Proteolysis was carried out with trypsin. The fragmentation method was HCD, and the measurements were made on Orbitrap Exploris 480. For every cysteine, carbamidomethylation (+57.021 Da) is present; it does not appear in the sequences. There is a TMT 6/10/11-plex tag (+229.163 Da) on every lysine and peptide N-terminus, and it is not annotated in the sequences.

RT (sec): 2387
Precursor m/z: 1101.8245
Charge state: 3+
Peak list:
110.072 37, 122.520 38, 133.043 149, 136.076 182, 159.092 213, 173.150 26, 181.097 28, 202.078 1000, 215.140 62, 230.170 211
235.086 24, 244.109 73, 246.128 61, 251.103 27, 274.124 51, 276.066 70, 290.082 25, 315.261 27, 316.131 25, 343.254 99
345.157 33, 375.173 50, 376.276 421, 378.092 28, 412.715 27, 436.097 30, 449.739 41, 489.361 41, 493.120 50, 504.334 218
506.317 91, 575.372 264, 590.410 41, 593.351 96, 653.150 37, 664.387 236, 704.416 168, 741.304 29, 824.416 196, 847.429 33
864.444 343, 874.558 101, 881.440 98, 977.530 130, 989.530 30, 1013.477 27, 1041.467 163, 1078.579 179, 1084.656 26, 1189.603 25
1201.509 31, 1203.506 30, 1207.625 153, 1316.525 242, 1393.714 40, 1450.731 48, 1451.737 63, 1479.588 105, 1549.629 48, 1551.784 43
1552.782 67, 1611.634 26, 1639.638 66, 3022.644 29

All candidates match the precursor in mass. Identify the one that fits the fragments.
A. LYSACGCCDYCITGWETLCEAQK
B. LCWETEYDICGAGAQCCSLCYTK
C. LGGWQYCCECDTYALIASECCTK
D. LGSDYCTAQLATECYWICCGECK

Answer: A
Series b and y, matched ions: 22 for A, 2 for B, 3 for C and 2 for D.

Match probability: 99%
Fragment ions: 133.043 immonium C(cam) | 136.076 immonium Y | 159.092 immonium W | 215.140 internal-IT | 230.170 intact tag | 244.109 internal-GW | 246.128 internal-CI-CO | 251.103 internal-YS | 274.124 internal-CI | 276.066 internal-CD | 290.082 internal-CE | 315.261 a1 | 316.131 internal-WE | 343.254 b1 | 345.157 internal-TGW | 375.173 internal-CIT | 376.276 y1 | 378.092 internal-CGC | 436.097 internal-CCD | 493.120 internal-GCCD | 504.334 y2 | 506.317 b2 | 575.372 y3 | 593.351 b3 | 664.387 b4 | 704.416 y4 | 824.416 b5 | 847.429 y5-NH3 | 864.444 y5 | 881.440 b6 | 977.530 y6 | 1013.477 a7 | 1041.467 b7 | 1078.579 y7 | 1189.603 y8-H2O | 1201.509 b8 | 1203.506 y17-NH3²⁺ | 1207.625 y8 | 1316.525 b9 | 1393.714 y9 | 1450.731 y10 | 1451.737 y10 13C | 1479.588 b10 | 1551.784 y11 | 1552.782 y11 13C | 1611.634 a11 | 1639.638 b11